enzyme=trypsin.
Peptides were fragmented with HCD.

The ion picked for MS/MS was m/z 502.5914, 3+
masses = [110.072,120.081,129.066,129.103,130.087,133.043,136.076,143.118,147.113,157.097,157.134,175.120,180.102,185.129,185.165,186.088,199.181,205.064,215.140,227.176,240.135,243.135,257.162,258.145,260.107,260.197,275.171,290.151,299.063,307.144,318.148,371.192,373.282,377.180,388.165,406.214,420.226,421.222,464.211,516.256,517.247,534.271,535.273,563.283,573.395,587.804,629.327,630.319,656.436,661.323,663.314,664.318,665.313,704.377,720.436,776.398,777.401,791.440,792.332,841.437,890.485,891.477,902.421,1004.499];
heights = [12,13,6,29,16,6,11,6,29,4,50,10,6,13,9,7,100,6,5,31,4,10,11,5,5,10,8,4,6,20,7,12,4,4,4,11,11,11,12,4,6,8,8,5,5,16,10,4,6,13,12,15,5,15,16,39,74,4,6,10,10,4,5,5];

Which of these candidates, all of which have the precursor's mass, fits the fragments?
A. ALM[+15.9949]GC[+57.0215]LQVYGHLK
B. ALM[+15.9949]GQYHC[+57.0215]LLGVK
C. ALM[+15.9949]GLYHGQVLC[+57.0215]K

C, ALM[+15.9949]GLYHGQVLC[+57.0215]K.

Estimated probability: 0.99
Explained peaks: 110.072: imm H; 129.103: y1-18; 130.087: y1-17; 133.043: imm C(cam); 136.076: imm Y; 147.113: y1; 157.134: a2; 185.129: b2; 307.144: y2; 318.148: internal LM[+15.9949]G; 420.226: y3; 421.222: y7^2+; 587.804: y10^2+; 629.327: y11-64^2+; 661.323: y11^2+; 704.377: y6; 841.437: y7; 1004.499: y8